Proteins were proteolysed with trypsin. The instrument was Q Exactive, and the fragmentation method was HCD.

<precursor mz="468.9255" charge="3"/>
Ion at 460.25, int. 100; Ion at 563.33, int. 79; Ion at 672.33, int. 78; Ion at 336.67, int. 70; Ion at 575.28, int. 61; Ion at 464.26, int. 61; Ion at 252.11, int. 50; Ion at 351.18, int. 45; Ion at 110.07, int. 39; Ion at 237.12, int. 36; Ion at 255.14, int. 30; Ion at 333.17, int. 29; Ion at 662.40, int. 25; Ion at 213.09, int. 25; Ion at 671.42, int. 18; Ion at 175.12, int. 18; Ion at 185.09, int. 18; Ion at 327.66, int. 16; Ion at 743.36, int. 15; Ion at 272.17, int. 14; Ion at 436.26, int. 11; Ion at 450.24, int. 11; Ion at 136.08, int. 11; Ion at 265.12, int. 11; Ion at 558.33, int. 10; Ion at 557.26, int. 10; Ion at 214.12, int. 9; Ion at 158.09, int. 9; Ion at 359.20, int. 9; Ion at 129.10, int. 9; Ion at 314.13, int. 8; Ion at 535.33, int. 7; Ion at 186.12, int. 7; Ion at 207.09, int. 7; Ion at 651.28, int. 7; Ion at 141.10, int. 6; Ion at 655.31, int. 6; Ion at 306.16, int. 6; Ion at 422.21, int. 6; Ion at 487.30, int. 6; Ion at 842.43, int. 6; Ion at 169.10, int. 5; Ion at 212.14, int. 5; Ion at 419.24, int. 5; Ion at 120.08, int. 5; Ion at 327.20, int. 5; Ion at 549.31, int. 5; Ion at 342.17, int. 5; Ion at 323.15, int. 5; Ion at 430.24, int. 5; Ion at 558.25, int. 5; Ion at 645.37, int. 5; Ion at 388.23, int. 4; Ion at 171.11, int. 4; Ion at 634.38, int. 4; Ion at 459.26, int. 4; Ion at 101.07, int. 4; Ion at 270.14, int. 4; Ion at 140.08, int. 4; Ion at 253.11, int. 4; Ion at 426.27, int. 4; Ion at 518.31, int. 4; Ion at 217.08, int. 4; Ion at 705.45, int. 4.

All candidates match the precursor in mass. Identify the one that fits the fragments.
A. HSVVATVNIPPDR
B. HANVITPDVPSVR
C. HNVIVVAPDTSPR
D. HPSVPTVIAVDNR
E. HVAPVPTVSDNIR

Option C, HNVIVVAPDTSPR. How many b and y ions does each candidate match? 1 for A, 3 for B, 14 for C, 1 for D and 2 for E.

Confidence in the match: very high
What each peak is: 460.25 y4, 563.33 b5, 672.33 y6, 336.67 y6^2, 575.28 y5, 464.26 b4, 252.11 b2, 351.18 b3, 110.07 H immonium, 255.14 y2-NH3, 333.17 b3-H2O, 662.40 b6, 213.09 int PD, 175.12 y1, 185.09 int SP, 327.66 y6-H2O^2, 743.36 y7, 272.17 y2, 436.26 a4, 557.26 y5-H2O, 214.12 int NV, 158.09 y1-NH3, 359.20 y3, 314.13 int PDT, 535.33 a5, 186.12 int NV-CO, 141.10 int AP-CO, 655.31 y6-NH3, 842.43 y8, 169.10 int AP, 327.20 int NVI, 342.17 y3-NH3, 558.25 y5-NH3, 645.37 b6-NH3, 171.11 int VA, 426.27 int NVIV, 217.08 int DT